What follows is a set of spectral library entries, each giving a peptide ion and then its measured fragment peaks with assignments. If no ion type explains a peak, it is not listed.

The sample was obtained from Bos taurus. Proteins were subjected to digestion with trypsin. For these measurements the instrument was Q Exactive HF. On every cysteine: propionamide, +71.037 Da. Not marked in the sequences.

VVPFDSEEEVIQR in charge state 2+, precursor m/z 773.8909
120.081,"17" (imm(F))|171.149,"16" (a2+)|175.118,"21" (y1+)|199.144,"10" (b2+)|217.133,"35" (int. PF-CO)|245.128,"23" (int. PF)|
303.175,"12" (y2+)|360.154,"20" (int. PFD)|665.812,"11" (y11-H2O++)|666.305,"12" (y11-NH3++)|674.818,"100" (y11++)|989.490,"21" (y8+)|
1104.500,"56" (y9+)|1251.581,"21" (y10+)|1348.631,"31" (y11+)
Confidence: confident

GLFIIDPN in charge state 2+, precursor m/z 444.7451
70.066,"37" (imm(P))|86.097,"34" (imm(L/I))|88.040,"9" (imm(D))|120.081,"61" (imm(F))|133.061,"18" (y1+)|143.118,"56" (a2+)|
171.113,"25" (b2+)|213.087,"26" (y2-NH3+)|230.114,"100" (y2+)|233.165,"22" (int. LF-CO)|261.160,"16" (int. LF)|318.180,"33" (b3+)|
328.114,"10" (y3-NH3+)|345.141,"29" (y3+)|403.271,"5" (a4+)|431.261,"6" (b4+)|489.268,"5" (int. FIID)
Confidence: confident